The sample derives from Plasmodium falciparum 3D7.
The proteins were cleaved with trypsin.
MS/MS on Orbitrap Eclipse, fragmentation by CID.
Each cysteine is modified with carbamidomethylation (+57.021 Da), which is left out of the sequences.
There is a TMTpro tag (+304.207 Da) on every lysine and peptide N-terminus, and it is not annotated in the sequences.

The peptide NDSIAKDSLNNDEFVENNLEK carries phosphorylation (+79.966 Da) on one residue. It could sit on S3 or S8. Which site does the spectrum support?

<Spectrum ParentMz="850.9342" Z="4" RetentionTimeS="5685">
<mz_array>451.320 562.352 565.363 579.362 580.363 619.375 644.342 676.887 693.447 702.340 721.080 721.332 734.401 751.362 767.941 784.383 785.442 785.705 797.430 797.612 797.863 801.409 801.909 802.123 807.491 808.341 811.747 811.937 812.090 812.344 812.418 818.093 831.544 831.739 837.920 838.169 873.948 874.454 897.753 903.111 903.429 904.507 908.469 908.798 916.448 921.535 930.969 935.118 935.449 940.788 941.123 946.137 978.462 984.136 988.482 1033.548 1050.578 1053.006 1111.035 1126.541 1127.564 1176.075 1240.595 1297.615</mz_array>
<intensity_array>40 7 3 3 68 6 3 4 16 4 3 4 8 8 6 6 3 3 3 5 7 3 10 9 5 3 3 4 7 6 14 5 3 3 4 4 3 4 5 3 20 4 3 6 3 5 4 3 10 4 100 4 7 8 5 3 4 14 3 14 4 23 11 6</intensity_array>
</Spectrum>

The modification sits at S8, so the peptide is NDSIAKDS[Phospho]LNNDEFVENNLEK. Ion(s) b6++ at 619.375, b7++ at 676.887 and b4 at 734.401: match for S8, no match for S3.

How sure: secure, 99%
Ions assigned: 451.320 -> y1, 562.352 -> y2-H2O, 580.363 -> y2, 619.375 -> b6++, 676.887 -> b7++, 693.447 -> y3, 734.401 -> b4, 767.941 -> b9-H3PO4++, 807.491 -> y4, 873.948 -> b10++, 874.454 -> b10++ 13C, 904.507 -> y5-NH3, 921.535 -> y5, 930.969 -> b11++, 988.482 -> b12++, 1033.548 -> y6-NH3, 1050.578 -> y6, 1053.006 -> b13++, 1126.541 -> b14++, 1176.075 -> b15++, 1240.595 -> b16++, 1297.615 -> b17++